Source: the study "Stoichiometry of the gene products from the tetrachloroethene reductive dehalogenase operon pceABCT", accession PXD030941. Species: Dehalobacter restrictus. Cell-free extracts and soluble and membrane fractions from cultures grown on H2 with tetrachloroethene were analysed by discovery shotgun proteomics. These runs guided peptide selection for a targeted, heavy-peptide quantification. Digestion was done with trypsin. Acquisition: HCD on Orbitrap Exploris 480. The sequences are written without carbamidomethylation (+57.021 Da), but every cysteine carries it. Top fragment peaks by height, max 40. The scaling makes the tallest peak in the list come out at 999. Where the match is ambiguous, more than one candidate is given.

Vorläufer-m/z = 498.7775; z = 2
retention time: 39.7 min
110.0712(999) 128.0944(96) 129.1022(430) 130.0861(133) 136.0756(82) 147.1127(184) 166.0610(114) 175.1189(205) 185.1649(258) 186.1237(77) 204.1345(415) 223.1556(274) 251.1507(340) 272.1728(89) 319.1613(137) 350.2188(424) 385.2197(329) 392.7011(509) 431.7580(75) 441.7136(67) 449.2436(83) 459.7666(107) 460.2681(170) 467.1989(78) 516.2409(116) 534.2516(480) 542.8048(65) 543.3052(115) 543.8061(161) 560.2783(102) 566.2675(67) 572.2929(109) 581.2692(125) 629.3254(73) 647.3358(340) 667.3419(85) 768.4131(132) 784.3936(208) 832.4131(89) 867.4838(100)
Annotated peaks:
147.1127	y1+ +K
204.1345	y2+ +G
319.1613	y3+ +N[Deamidated]
534.2516	y6+ +GGT
647.3358	y7+ +I
784.3936	y8+ +H
392.7011	y8++
449.2436	y9++ +I
350.2188	b3+ +VIH
129.1022	y1-H2O+
130.0861	y1-NH3+
186.1237	y2-H2O+
516.2409	y6-H2O+
629.3254	y7-H2O+
185.1649	a2+
223.1556	int. IH-CO
251.1507	int. IH
110.0712	H immonium
Best candidate: VIHIGGTN[Deamidated]GK
Estimated confidence: confident
Modified residues: deamidation on N8
Elemental formula: C43H73N13O14
Calculated monoisotopic mass: 995.5400 Da
Mass error: +0.5 ppm
From protein: Dihydrofolate synthase/folylpolyglutamate synthase (GQ588_12965, A0A857DN49)
Location: 42-51
Measured neutral mass: 995.540 Da